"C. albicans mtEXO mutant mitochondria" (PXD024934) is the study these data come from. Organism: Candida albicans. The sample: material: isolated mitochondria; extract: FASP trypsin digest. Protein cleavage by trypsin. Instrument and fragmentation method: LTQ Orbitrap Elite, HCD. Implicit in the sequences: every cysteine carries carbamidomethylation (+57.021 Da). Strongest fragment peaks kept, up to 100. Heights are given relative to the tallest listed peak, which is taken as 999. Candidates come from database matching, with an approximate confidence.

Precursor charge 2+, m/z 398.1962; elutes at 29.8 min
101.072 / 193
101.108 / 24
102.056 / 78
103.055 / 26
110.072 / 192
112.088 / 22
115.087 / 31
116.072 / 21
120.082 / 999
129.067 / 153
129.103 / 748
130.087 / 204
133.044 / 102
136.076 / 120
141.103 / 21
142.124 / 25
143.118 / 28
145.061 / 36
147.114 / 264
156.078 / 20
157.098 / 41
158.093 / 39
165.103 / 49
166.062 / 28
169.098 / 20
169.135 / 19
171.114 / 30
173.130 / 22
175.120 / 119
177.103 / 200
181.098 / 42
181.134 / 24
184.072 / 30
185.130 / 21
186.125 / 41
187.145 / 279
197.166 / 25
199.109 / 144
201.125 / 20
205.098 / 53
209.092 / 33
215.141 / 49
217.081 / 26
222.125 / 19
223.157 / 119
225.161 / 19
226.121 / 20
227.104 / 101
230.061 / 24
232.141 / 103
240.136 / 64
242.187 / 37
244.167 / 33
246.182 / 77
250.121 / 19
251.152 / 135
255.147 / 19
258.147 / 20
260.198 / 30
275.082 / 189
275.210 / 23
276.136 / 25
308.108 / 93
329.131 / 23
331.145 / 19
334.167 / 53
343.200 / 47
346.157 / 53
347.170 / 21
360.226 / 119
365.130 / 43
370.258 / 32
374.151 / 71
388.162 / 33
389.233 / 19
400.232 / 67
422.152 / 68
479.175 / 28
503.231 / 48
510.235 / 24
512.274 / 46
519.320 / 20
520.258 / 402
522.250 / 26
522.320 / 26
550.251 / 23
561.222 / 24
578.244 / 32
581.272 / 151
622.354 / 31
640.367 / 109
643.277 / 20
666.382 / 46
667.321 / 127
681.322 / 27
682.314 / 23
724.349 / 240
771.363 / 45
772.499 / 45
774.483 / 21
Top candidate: AGFCNVK
Match confidence: 0.99
Alternative assignments: none found
PTMs: only the fixed ones | Monoisotopic mass: 794.3745 Da | Bond coverage: 6 of 6 | Organism: Candida albicans
Peak labels: 101.07 = a2+, 101.11 = K immonium, 120.08 = F immonium, 129.07 = b2+, 129.10 = y1-H2O+, 130.09 = y1-NH3+, 133.04 = C(cam) immonium, 147.11 = y1+, 246.18 = y2+, 276.14 = b3+, 334.17 = y5++, 343.20 = y3-NH3+, 360.23 = y3+, 365.13 = internal GFC, 374.15 = internal CNV, 422.15 = internal FCN, 479.18 = internal GFCN, 503.23 = y4-NH3+, 520.26 = y4+, 667.32 = y5+, 724.35 = y6+